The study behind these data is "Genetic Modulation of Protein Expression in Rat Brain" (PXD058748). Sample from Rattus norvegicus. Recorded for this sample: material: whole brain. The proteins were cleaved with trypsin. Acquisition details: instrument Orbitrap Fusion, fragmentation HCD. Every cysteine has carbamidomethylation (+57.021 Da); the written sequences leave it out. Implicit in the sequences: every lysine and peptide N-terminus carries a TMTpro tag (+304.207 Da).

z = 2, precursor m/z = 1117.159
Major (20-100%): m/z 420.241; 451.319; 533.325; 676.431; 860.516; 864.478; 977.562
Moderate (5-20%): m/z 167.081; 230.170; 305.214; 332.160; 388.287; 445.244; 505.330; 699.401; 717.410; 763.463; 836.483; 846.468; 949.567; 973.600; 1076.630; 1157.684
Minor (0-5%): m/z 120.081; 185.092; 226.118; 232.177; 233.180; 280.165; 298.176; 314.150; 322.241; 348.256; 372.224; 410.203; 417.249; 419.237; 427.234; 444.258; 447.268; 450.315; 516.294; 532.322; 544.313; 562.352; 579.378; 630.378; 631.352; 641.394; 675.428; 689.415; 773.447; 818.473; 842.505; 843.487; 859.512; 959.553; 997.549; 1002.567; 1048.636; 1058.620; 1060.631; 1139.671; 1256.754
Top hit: DLPSFLVPSLPSPQK
Chance of being right: 0.99
Calculated monoisotopic mass: 2232.3015 Da | Backbone bonds with an ion: 14 of 14 | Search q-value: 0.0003 | Neutral mass: 2232.303 Da | Order not fixed by the main ion series: none
Explained peaks: 120.081 -> immonium F | 167.081 -> int PS-H2O | 185.092 -> int PS | 226.118 -> int PQ | 280.165 -> int LPS-H2O | 298.176 -> int LPS | 305.214 -> whole tag | 314.150 -> int PSF-H2O | 332.160 -> int PSF | 410.203 -> int PSPQ | 420.241 -> b1 | 445.244 -> int LPSF | 451.319 -> y1 | 505.330 -> a2 | 533.325 -> b2 | 544.313 -> int PSFLV | 562.352 -> y2-NH3 | 579.378 -> y2 | 630.378 -> b3 | 676.431 -> y3 | 689.415 -> a4 | 699.401 -> b4-H2O | 717.410 -> b4 | 763.463 -> y4 | 836.483 -> a5 | 842.505 -> y5-H2O | 843.487 -> y5-NH3 | 846.468 -> b5-H2O | 860.516 -> y5 | 864.478 -> b5 | 949.567 -> a6 | 959.553 -> b6-H2O | 973.600 -> y6 | 977.562 -> b6 | 1048.636 -> a7 | 1058.620 -> b7-H2O | 1060.631 -> y7 | 1076.630 -> b7 | 1139.671 -> y8-H2O | 1157.684 -> y8 | 1256.754 -> y9